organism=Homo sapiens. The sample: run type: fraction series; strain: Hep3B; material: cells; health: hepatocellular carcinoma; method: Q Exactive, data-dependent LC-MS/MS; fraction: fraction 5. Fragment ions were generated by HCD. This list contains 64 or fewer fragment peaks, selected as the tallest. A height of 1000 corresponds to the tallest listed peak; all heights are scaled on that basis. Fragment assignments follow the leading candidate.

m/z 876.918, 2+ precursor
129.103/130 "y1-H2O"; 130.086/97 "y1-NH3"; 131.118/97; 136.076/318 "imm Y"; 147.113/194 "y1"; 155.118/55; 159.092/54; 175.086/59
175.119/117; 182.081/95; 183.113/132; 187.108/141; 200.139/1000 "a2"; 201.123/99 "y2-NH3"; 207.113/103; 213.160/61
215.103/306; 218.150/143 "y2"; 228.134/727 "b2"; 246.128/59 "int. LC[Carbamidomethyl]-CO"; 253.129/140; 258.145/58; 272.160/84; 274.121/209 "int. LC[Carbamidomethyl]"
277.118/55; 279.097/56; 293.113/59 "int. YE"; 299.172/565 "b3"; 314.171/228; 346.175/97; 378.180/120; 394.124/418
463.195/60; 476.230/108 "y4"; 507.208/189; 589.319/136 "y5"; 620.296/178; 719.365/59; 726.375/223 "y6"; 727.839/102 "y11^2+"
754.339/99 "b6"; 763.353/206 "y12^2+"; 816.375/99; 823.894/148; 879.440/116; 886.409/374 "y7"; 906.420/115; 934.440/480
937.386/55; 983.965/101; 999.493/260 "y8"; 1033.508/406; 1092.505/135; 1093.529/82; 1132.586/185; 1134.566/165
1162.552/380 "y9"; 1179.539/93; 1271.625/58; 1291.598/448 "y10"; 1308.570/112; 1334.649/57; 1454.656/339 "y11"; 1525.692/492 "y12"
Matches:
#1 NIAYEYLC[Carbamidomethyl]HLEEAK 99%
Modifications: carbamidomethylation on C8; Formula: C78H117N19O25S; Theoretical neutral mass: 1751.8189 Da; Bond coverage: 11 of 13; Source protein: Ras GTPase-activating-like protein IQGAP2 (IQGAP2, Q13576); Species: Homo sapiens